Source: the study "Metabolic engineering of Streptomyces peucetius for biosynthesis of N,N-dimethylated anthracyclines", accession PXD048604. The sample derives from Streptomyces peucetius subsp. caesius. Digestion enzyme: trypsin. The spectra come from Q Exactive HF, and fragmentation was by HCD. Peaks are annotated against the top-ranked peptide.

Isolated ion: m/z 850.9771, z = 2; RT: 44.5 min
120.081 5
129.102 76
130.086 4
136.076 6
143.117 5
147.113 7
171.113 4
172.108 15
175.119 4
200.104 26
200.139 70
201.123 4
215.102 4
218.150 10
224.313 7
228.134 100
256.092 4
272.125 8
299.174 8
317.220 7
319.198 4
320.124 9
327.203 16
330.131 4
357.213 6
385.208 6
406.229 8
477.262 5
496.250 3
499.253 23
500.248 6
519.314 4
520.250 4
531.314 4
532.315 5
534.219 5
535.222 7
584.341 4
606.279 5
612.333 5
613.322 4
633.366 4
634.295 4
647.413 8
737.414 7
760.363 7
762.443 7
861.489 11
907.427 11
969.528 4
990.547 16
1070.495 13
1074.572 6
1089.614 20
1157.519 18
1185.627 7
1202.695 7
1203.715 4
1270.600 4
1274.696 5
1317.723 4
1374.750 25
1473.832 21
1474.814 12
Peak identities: a1 129.10; y1-NH3 130.09; internal AV-CO 143.12; y1 147.11; internal AV 171.11; a2 200.14; y2-NH3 201.12; internal VD 215.10; y2 218.15; b2 228.13; internal VGD 272.13; y3 319.20; b3 327.20; internal DKI 357.21; internal VGDI 385.21; y4 406.23; b5 499.25; y5 519.31; a6 584.34; b6 612.33; y6 647.41; y14++ 737.41; y7 762.44; y9 990.55; y10 1089.61; y11 1202.70; y12 1317.72; y13 1374.75; y14 1473.83
Match: (+57.02)-VAVGDIVEVDKISTAK 75%
Observed mass: 1699.940 Da